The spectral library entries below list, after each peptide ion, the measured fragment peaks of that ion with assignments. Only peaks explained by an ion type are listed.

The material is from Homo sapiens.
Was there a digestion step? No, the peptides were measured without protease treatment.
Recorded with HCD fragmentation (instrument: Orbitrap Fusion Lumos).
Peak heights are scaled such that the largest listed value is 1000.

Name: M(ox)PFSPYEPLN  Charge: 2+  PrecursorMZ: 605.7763
(120.0808 350) (immonium F)
(133.0606 560) (y1)
(136.0757 194) (immonium Y)
(183.1491 337) (internal PL-CO)
(211.1440 358) (internal PL)
(233.1281 63) (internal PY-CO)
(235.1076 55) (internal FS)
(245.0944 66) (b2)
(246.1450 104) (y2)
(261.1231 59) (internal PY)
(326.1708 117) (y3-NH3)
(343.1972 431) (y3)
(374.1533 41) (b3-H2O)
(390.1664 200) (internal PYE)
(392.1640 73) (b3)
(461.1851 103) (b4-H2O)
(477.1978 58) (internal SPYE)
(479.1957 225) (b4)
(576.2485 73) (b5)
(675.3135 70) (b6-CH4SO)
(721.3137 64) (internal PFSPYE)
(739.3117 233) (b6)
(804.3558 224) (b7-CH4SO)
(840.3600 67) (a7)
(850.3458 198) (b7-H2O)
(868.3536 1000) (b7)
(1014.4967 84) (b9-CH4SO)
(1078.4900 75) (b9)
Certainty: secure

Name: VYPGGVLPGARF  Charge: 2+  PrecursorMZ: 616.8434
(120.0807 35) (immonium F)
(136.0757 303) (immonium Y)
(155.0815 90) (internal PG)
(212.1026 127) (internal PGG)
(235.1441 363) (a2)
(263.1388 92) (b2)
(311.1713 406) (internal PGGV)
(400.2311 22) (y8-NH3++)
(424.2551 241) (internal PGGVL)
(450.2451 31) (y4)
(485.7770 902) (y10++)
(530.2734 31) (y5-NH3)
(547.2988 1000) (y5)
(567.3104 52) (y11++)
(660.3830 422) (y6)
(759.4493 65) (y7)
(816.4731 250) (y8)
(873.4940 480) (y9)
(970.5465 750) (y10)
Certainty: secure